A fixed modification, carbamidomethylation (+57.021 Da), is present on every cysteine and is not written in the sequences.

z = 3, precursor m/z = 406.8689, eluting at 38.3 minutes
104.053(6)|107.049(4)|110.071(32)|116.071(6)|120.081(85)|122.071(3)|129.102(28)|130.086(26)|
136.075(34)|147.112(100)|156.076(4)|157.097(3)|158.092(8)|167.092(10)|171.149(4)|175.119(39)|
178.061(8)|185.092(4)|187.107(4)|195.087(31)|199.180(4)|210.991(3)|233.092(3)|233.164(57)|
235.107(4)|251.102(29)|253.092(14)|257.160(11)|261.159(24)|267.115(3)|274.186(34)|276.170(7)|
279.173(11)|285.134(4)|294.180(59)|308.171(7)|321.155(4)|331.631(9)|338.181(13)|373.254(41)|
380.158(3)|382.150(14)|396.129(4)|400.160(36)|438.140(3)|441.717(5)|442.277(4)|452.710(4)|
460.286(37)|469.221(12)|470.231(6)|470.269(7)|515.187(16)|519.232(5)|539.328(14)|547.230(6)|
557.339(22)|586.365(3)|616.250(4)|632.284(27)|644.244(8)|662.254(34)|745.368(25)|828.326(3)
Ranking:
* RTLVSDPDCR (confidence 80%)
Ions assigned: {"175.119": "y1", "547.230": "y4", "662.254": "y5", "331.631": "y5++", "557.339": "b5", "279.173": "b5++", "158.092": "y1-NH3", "644.244": "y5-H2O", "539.328": "b5-H2O"}

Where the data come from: The sample is from Actinia fragacea. The protease here was trypsin. Acquisition instrument: Q Exactive HF.